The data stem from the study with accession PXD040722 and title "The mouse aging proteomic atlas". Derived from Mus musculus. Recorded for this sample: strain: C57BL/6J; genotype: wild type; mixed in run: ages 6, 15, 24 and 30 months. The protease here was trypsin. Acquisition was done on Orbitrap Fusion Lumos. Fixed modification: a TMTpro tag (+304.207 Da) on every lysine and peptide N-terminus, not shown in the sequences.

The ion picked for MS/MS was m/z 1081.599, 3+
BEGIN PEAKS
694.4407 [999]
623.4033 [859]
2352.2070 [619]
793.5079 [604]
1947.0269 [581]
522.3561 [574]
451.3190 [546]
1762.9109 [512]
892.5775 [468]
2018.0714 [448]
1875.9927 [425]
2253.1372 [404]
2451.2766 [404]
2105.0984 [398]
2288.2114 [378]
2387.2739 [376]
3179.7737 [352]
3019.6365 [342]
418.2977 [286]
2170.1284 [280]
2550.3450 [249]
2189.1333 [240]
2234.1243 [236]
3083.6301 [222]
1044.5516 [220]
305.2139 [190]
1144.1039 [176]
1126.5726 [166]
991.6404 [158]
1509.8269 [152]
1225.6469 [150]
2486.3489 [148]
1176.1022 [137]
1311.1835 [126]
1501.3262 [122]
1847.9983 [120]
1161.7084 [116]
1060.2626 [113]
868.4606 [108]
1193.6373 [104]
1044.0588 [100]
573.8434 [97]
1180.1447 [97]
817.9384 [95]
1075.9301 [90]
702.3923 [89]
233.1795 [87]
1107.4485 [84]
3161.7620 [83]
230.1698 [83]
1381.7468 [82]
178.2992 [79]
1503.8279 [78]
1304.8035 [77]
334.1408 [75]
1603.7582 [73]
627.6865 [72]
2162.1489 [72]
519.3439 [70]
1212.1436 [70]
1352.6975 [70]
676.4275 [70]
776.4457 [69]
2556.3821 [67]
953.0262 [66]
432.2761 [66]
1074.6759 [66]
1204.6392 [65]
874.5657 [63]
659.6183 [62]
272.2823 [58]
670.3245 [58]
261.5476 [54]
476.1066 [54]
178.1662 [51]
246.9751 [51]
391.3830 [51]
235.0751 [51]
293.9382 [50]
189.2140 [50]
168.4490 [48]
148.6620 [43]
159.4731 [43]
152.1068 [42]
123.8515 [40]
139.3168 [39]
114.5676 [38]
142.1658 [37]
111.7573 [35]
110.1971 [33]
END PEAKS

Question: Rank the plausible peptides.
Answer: {"ITQETIRQETEEIAASM[Oxidation]VVVATAK": "secure, 99%"}

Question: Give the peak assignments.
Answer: 235.0751 SM[Oxidation] internal, 305.2139 intact tag, 334.1408 SM[Oxidation]V internal, 418.2977 b1, 451.3190 y1, 519.3439 b2, 522.3561 y2, 573.8434 b7 2+, 623.4033 y3, 676.4275 y4-H2O, 694.4407 y4, 702.3923 b9 2+, 776.4457 b4, 793.5079 y5, 874.5657 y6-H2O, 892.5775 y6, 991.6404 y7, 1060.2626 parent-CH4SO 3+, 1074.6759 y8-CH4SO, 1075.9301 parent-NH3 3+, 1126.5726 b17 2+, 1161.7084 y9-CH4SO, 1176.1022 b18 2+, 1225.6469 b19 2+, 1352.6975 b22-NH3 2+, 1762.9109 b12, 1847.9983 a13, 1875.9927 b13, 1947.0269 b14, 2018.0714 b15, 2105.0984 b16, 2234.1243 b17-H2O, 2556.3821 b21-CH4SO

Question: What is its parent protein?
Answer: Titin (Ttn, A2ASS6), residues 551 to 574.

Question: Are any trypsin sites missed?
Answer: Count: 1. Location: after R7.

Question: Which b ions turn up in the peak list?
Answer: b1, b2, b4, b7, b9, b12, b13, b14, b15, b16, b17, b18 and b19.